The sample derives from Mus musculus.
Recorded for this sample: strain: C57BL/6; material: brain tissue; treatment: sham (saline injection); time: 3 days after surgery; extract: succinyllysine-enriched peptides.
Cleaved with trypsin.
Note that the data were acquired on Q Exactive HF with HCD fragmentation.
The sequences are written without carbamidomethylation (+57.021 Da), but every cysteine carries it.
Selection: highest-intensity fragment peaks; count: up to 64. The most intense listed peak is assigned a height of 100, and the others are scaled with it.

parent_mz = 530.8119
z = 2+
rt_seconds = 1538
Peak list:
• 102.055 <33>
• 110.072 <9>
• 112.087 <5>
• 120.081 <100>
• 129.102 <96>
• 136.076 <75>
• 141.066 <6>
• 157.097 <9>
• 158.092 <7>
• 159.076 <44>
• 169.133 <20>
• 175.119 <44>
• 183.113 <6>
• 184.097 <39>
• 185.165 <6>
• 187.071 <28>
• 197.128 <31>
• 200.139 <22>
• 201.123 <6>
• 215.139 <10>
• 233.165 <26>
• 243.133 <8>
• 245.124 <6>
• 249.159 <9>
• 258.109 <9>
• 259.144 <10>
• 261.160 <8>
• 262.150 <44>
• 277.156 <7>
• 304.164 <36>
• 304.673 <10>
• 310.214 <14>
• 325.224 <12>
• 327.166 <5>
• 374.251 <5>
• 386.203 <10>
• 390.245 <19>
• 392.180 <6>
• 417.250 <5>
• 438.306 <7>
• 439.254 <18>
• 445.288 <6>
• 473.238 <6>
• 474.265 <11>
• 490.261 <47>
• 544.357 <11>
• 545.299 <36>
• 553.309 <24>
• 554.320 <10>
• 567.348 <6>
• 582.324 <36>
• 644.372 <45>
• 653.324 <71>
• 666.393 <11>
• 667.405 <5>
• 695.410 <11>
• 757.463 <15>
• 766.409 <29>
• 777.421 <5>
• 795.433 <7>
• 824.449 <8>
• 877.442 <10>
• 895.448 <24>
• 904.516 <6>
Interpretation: GVFIVAAK(+100.02)R 99%
Modifications: succinylation on K8 | Backbone bonds with an ion: 6 of 8 | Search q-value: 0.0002 | Protein match: 3-ketoacyl-CoA thiolase, mitochondrial (Acaa2, Q8BWT1) | Taxon: Mus musculus
Ion assignments:
immonium R-NH3	112.087
immonium F	120.081
a(2)	129.102
b(2)	157.097
y(1)-NH3	158.092
y(1)	175.119
b(3)	304.164
y(2)-NH3	386.203
b(4)	417.250
y(3)	474.265
y(4)	545.299
y(5)	644.372
y(6)	757.463
y(7)	904.516